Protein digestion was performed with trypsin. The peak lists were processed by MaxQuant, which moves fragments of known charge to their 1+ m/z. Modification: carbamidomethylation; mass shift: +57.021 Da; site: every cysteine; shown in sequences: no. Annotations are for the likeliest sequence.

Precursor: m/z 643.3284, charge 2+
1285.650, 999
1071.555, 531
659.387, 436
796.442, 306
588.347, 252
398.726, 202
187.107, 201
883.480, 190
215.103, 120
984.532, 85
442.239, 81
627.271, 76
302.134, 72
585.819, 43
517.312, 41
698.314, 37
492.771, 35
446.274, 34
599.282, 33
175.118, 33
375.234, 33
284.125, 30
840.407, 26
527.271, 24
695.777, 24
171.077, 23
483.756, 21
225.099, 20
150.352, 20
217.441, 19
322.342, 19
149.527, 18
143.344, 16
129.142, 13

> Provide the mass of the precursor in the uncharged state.
1284.642 Da, obtained as 2 × (m/z − 1.00728).

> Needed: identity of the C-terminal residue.
R, that is, arginine.

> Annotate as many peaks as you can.
y1 175.118; y3 375.234; y4 446.274; y5 517.312; y6 588.347; y7 659.387; y8 796.442; y8++ 398.726; y9 883.480; y9++ 442.239; y10 984.532; y10++ 492.771; y11 1071.555; y12++ 585.819; b2 215.103; b3 302.134; b6 627.271; b7 698.314; y10-H2O++ 483.756; y11-H2O++ 527.271; b3-H2O 284.125; a2 187.107; a6 599.282; p 1285.650; SH internal 225.099

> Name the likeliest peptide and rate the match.
DVSTSHAAAATVR (confidence 99%)

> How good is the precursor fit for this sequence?
The theoretical value, m/z 643.3284, yields a relative error of 0.0 ppm.

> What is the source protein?
Protein MON2 homolog (LOC118280684, A0A9R0DYX7, Spodoptera frugiperda), residues 161 to 173 (shared; other genes: 2).